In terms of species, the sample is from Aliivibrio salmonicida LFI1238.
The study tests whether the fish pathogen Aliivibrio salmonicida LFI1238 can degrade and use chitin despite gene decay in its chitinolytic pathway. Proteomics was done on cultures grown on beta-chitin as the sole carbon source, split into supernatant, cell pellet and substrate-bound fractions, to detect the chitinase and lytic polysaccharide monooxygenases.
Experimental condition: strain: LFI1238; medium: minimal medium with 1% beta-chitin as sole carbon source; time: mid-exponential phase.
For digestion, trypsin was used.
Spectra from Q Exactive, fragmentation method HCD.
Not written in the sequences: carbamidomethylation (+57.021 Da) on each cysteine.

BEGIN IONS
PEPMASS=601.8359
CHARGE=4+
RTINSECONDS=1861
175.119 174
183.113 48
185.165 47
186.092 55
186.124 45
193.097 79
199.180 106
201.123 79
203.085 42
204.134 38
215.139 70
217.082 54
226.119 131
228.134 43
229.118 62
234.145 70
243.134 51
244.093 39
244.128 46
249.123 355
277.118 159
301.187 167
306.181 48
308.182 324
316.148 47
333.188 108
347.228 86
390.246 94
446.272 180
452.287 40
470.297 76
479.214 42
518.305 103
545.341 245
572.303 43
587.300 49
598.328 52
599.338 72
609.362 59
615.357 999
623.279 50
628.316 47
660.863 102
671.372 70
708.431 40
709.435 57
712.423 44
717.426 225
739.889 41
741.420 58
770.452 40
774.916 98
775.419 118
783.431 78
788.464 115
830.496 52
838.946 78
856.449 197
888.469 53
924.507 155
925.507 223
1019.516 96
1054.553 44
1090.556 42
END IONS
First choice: LDKLEITIHQELDQIPQSKR
Est. probability: 99%
Modifications: none; Calculated mass: 2403.3122 Da; Bonds covered: 12 of 19; Protein match: Periplasmic solute binding protein (VSAL_I1972, B6EH75); Position in protein: 175-194; Organism: Aliivibrio salmonicida; Stretches of unproven order: L1-D2, K3-L4, T7-I8, H9-E11, L12-D13, S18-K19
Explained peaks:
y1	175.119
y3	390.246
y4	518.305
y5	615.357
y5^2	308.182
y12^2	739.889
b2	229.118
b4	470.297
b5	599.338
b6	712.423
b11^2	660.863
b13^2	774.916
b14^2	838.946
y5-NH3	598.328
b4-H2O	452.287
a2	201.123
b13^2 13C	775.419
Probably co-isolated: FESEVYVLSK/2 at m/z 600.81, with y2 234.145, b2 277.118, y3 347.228, y5 609.362, y6 708.431, y8 924.507